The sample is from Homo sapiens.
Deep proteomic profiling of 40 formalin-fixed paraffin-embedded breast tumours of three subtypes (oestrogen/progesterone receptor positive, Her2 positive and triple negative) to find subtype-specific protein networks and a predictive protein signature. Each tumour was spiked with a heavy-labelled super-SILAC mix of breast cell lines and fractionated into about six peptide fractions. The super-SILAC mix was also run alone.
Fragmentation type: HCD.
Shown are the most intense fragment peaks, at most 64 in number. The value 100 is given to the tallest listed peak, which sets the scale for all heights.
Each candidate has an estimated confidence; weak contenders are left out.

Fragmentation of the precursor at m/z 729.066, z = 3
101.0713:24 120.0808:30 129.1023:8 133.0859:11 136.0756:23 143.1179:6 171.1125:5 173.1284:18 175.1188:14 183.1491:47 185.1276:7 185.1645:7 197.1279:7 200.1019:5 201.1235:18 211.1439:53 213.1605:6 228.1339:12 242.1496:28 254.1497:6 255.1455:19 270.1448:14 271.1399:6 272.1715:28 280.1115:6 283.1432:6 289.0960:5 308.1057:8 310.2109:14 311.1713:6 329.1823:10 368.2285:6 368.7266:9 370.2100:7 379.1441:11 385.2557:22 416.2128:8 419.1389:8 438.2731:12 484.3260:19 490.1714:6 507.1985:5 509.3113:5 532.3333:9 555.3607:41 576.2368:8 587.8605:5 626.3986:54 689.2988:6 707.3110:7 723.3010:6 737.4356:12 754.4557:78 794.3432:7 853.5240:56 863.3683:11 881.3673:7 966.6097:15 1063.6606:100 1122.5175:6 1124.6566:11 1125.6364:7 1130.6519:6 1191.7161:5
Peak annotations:
ion	m/z
y1 +R	175.1188
y2 +P	272.1715
y3 +L	385.2557
y4 +V	484.3260
y5 +A	555.3607
y6 +A	626.3986
y7 +Q	754.4557
y8 +V	853.5240
y9 +L	966.6097
y10 +P	1063.6606
y10++	532.3333
y11 +Q	1191.7161
b4	416.2128
b5 +C(+57.02)	576.2368
b7 +FA	794.3432
b10 +SLQ	1122.5175
y2-NH3	255.1455
y3-NH3	368.2285
y7-NH3	737.4356
b3-H2O	270.1448
b8-H2O	863.3683
int. AV-CO	143.1179
int. AV	171.1125
int. SL-CO	173.1284
int. PL-CO	183.1491
int. LV-CO	185.1645
int. QA	200.1019
int. SL	201.1235
int. PL	211.1439
int. LV	213.1605
int. VQ	228.1339
int. LQ	242.1496
int. QAA	271.1399
int. C(+57.02)F-CO	280.1115
int. QC(+57.02)	289.0960
int. C(+57.02)F	308.1057
int. PLV	310.2109
int. SLQ-H2O	311.1713
int. SLQ	329.1823
int. VQAA	370.2100
int. C(+57.02)FA	379.1441
int. QPLV	438.2731
int. QC(+57.02)FA	507.1985
int. PLVQA	509.3113
Imm-Q	101.0713
Imm-F	120.0808
Peptide: SSLQC(+57.02)FASLQPLVQAAVLPR
Posterior probability: 99%
PTMs: carbamidomethylation on C5; Chemical formula: C97H161N27O28S; Bonds covered: 14 of 19; Protein match: Protein PML (PML, P29590); Location: 773-792; Measured neutral mass: 2184.176 Da